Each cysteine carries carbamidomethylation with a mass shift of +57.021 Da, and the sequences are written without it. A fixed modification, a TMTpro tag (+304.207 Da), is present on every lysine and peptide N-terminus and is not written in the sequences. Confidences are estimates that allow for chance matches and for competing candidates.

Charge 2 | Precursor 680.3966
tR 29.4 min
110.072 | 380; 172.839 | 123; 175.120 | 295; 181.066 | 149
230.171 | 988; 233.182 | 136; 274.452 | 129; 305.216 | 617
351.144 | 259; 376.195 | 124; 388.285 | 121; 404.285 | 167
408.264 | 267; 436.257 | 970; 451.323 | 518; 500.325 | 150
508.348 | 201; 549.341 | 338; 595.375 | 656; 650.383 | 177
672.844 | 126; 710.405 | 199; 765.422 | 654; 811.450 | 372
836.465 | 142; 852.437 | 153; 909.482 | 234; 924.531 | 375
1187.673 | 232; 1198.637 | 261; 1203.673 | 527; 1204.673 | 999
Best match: MITDSGK
Confidence: 99%
Formula: C46[13C]14H104N10[15N]4O18S
Calculated mass: 1358.7725 Da
Cleavages seen: 6 of 6
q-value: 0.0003
Residues the ladder does not order: none
Identified fragments: [(451.323, "y1"), (508.348, "y2"), (595.375, "y3"), (710.405, "y4"), (811.450, "y5"), (924.531, "y6"), (436.257, "b1"), (549.341, "b2"), (650.383, "b3"), (765.422, "b4"), (852.437, "b5"), (909.482, "b6"), (408.264, "a1"), (305.216, "tag ion")]

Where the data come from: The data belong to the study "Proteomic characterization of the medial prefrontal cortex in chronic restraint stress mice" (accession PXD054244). The sample material stems from Mus musculus. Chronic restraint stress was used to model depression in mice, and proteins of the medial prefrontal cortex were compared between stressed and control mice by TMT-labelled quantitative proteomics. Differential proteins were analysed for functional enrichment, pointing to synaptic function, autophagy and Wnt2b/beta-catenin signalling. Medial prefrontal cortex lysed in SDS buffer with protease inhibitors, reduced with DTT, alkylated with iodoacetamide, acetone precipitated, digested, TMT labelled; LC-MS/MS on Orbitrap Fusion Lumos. Sample conditions: material: medial prefrontal cortex. Peptides were generated by digestion with trypsin. Measurements were performed with Orbitrap Fusion Lumos as the instrument.